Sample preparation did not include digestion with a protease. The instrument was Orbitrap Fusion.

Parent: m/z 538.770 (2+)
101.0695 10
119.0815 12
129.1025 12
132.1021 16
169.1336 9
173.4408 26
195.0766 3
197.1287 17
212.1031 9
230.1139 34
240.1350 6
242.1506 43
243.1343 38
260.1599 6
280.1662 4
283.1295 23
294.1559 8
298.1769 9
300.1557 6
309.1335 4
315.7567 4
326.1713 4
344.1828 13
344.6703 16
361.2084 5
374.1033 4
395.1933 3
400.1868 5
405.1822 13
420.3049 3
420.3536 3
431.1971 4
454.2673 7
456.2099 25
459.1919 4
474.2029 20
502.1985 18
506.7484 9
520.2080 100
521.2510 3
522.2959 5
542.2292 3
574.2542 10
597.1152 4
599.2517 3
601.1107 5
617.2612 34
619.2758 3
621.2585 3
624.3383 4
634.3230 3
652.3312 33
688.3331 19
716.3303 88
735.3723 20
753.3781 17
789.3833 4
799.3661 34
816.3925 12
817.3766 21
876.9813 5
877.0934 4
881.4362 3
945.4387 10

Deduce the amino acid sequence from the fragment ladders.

Precursor record: m/z 538.770 | charge 2+ | neutral mass 1075.525 Da.

For the y series, read from the C-terminus and start from water plus a proton (19.018):
y1 132.1021: +113.0843 = L/I
y2 260.1599: +128.0578 = Q
y3 361.2084: +101.0485 = T
From the last y ion to the intact peptide (MH+): 715.32 = unidentified residues

b ions: N-terminus first, starting mass one proton (1.007):
b? 405.1822: +404.1749 = unidentified residues
b? 520.2080: +115.0258 = D
b? 617.2612: +97.0532 = P
b? 716.3303: +99.0691 = V
b? 817.3766: +101.0463 = T
b? 945.4387: +128.0621 = Q
Taking water and the last b ion from MH+ leaves 113.08 = L/I

Reading, N- to C-terminus: [404.1749]DPVTQL (unresolved stretches are given as masses). Any L could be I.

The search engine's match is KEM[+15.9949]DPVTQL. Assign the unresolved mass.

- KEM[+15.9949]: calculated 404.173, observed 404.1749
Whole peptide: calculated 1075.522 Da, measured 1075.525.

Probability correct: 99%
Peaks accounted for: y1 = 132.1021, y2 = 260.1599, y3 = 361.2084, b3 = 405.1822, b4 = 520.2080, b5 = 617.2612, b5²⁺ = 309.1335, b6 = 716.3303, b7 = 817.3766, b8 = 945.4387, y2-H2O = 242.1506, y2-NH3 = 243.1343, y3-NH3 = 344.1828, b2-H2O = 240.1350, b4-CH4SO = 456.2099, b4-H2O = 502.1985, b5-H2O = 599.2517, b6-CH4SO = 652.3312, b7-CH4SO = 753.3781, b7-H2O = 799.3661, b7-H2O²⁺ = 400.1868, b8-CH4SO = 881.4362, a6 = 688.3331, a7 = 789.3833, internal PV-CO = 169.1336, internal PV = 197.1287, internal TQ-H2O = 212.1031, internal TQ = 230.1139, internal PVT-H2O = 280.1662, internal PVT = 298.1769, internal M[+15.9949]DPV = 459.1919